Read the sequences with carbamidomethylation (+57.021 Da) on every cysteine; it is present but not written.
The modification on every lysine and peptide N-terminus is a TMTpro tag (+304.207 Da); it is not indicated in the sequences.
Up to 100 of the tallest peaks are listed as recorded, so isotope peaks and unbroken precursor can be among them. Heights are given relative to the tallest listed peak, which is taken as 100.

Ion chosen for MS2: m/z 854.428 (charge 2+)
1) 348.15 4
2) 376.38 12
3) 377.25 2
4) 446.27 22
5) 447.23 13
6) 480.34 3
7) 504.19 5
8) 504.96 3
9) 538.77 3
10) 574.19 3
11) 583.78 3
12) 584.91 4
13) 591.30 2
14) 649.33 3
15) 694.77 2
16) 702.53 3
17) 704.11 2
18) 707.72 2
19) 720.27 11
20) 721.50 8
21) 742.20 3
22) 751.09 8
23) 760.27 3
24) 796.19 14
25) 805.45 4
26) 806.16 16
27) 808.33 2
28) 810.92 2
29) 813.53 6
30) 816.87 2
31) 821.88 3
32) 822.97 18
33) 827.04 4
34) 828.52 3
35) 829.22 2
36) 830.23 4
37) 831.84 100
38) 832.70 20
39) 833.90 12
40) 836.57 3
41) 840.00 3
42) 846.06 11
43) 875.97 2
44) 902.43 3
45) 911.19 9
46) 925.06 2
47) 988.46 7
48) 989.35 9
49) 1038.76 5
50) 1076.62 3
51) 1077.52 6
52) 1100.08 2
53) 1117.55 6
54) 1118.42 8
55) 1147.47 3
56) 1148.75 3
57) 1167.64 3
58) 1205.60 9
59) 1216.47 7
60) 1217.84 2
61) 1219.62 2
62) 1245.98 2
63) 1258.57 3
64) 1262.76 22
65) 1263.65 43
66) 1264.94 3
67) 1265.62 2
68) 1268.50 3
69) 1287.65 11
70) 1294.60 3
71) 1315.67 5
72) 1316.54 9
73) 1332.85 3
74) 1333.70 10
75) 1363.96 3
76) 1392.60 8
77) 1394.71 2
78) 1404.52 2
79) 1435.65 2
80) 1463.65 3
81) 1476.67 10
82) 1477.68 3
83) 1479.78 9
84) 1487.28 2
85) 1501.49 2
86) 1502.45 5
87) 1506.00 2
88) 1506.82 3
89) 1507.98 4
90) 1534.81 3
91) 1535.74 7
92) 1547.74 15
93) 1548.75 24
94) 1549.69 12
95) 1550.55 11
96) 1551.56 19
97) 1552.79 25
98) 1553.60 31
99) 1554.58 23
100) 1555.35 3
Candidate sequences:
- AQSELS[Formyl]GAADEAAR | 0.40
Observed mass: 1706.841 Da
Peak annotations: b1 at 376.38 | b1 isotope at 377.25 | y4 at 446.27 | b4-H2O at 702.53 | b4 at 720.27 | b8 at 1076.62 | y11 at 1117.55 | b10 at 1262.76 | y13-NH3 at 1315.67 | y13 at 1332.85

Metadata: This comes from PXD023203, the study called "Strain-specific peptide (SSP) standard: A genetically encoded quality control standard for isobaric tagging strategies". Biological source: Mus musculus. Conditions of this sample: material: liver; mixed channels: liver from 8 mouse strains (129S1/SvImJ, A/J, C57BL/6J, CAST/EiJ, NOD/ShiLtJ, NZO/HlLtJ, PWK/PhJ, WSB/EiJ). Peptides were generated by digestion with trypsin. Fragmentation by CID; spectra measured on Orbitrap Eclipse. Fragment masses are of low resolution, good to about 0.5 m/z.